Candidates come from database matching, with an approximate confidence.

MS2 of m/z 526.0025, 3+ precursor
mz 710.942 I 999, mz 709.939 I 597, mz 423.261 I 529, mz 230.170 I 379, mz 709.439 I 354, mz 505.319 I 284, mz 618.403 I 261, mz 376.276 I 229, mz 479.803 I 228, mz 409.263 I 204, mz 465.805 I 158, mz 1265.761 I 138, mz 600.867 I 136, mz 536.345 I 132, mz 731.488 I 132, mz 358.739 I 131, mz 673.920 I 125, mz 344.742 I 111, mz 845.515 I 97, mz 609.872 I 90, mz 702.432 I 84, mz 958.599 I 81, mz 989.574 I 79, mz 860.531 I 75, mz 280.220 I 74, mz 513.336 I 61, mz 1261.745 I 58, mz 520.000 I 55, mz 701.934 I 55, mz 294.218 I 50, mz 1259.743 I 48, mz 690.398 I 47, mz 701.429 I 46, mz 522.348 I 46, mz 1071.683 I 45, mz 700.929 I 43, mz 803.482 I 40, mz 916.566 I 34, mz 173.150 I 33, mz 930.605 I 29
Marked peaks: 376.28 y1+ +K[+229.1629], 505.32 y2+ +E, 618.40 y3+ +I, 731.49 y4+ +I, 860.53 y5+ +E, 989.57 y6+ +E, 294.22 b1++ +[+229.1629]-K[+229.1629], 358.74 b2++ +E, 845.52 b3+ +E, 423.26 b3++, 958.60 b4+ +I, 479.80 b4++, 1071.68 b5+ +I, 536.35 b5++, 600.87 b6++ +E, 930.61 a4+, 520.00 precursor-H2O+++, 230.17 intact tag
First choice: [+229.1629]-K[+229.1629]EEIIEK[+229.1629]
Posterior probability: 99%
Next best: none close
Modified residues: a TMT 6/10/11-plex tag on the N-terminus, a TMT 6/10/11-plex tag on K1 and a TMT 6/10/11-plex tag on K7
Elemental formula: C63[13C]12H129N12[15N]3O20
Calculated mass: 1574.9852 Da
Precursor error: +0.3 ppm
Bonds covered: 6 of 6
Source protein: Titin (sls, Q9I7U4)

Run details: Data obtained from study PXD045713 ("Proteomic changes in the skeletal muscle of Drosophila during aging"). Organism: Drosophila melanogaster. Experimental condition: run type: fraction series; strain: w1118; material: thorax (skeletal muscle), male; mixed conditions: age 1 week and 8 weeks; fraction: 14. Enzyme: trypsin. The instrument was Orbitrap Fusion, and the fragmentation method was HCD.